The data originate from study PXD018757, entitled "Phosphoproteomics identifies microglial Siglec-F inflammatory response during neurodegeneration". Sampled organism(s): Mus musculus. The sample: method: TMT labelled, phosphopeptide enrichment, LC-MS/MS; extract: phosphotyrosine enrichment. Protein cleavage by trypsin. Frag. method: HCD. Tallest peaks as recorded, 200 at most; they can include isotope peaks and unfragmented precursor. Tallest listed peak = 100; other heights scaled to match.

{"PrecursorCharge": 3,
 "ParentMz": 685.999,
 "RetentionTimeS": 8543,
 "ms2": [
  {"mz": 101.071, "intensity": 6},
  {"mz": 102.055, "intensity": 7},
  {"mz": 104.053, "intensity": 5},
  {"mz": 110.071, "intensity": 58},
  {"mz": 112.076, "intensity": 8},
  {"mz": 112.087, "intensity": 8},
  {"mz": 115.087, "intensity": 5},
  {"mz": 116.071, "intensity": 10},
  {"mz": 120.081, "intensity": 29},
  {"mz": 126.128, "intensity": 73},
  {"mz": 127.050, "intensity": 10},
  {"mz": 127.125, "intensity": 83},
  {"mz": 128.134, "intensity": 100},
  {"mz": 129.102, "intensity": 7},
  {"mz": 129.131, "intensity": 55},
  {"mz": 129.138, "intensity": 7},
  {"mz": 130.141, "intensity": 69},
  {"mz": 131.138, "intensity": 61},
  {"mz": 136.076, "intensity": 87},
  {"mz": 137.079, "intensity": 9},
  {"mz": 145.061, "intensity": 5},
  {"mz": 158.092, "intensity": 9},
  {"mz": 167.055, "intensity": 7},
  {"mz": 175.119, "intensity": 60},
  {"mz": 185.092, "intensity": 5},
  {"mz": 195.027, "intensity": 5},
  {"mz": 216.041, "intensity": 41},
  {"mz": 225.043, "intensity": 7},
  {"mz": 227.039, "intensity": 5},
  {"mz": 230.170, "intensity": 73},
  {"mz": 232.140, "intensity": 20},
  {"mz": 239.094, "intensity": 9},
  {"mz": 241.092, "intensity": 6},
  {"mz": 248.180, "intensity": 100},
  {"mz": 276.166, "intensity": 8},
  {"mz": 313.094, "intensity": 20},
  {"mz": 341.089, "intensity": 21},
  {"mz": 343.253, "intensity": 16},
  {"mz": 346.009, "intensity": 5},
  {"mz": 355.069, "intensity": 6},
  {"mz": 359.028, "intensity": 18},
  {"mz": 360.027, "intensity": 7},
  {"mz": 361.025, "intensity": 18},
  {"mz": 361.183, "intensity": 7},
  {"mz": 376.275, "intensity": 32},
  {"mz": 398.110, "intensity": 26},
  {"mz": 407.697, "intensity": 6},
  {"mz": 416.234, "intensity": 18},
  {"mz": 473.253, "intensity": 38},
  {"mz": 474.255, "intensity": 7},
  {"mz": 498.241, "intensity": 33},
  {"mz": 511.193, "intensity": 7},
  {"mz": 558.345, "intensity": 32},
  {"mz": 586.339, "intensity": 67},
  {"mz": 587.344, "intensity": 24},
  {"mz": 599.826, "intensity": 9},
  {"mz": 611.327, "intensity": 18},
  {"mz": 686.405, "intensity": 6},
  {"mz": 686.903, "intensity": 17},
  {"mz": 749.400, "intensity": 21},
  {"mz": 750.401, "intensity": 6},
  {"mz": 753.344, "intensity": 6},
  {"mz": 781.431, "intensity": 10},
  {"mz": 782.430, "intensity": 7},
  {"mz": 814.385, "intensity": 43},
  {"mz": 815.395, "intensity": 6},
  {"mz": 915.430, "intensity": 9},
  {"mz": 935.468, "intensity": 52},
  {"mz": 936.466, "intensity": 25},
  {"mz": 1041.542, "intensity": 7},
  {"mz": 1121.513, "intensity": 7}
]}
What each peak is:
ion	m/z
y1+	175.119
y2+	232.140
y3+	361.183
y4+	498.241
y5+	611.327
y7+	781.431
y9+	1121.513
b2+	416.234
b3+	473.253
b4+	586.339
b5+	749.400
b7+	935.468
y1-NH3+	158.092
a4+	558.345
internal PY[Phospho]-CO	313.094
internal PY[Phospho]	341.089
internal PY[Phospho]G	398.110
internal PY[Phospho]GL	511.193
imm E	102.055
imm H	110.071
imm R-NH3	112.087
imm Y	136.076
imm Y(ph)	216.041
tag ion	230.170
reporter ion	126.128
reporter ion	127.125
reporter ion	128.134
reporter ion	129.131
reporter ion	129.138
reporter ion	130.141
reporter ion	131.138
imm Y M+1	137.079
b3+ M+1	474.255
b4+ M+1	587.344
b5+ M+1	750.401
y7+ M+1	782.430
b7+ M+1	936.466
Putative peptide: [TMT6plex]-GEGLYADPY[Phospho]GLLHEGR (99%)
Mods: a TMT 6/10/11-plex tag on the N-terminus and phosphorylation on Y9
Calculated mass: 2054.9666 Da
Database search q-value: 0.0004
Precursor neutral mass: 2054.975 Da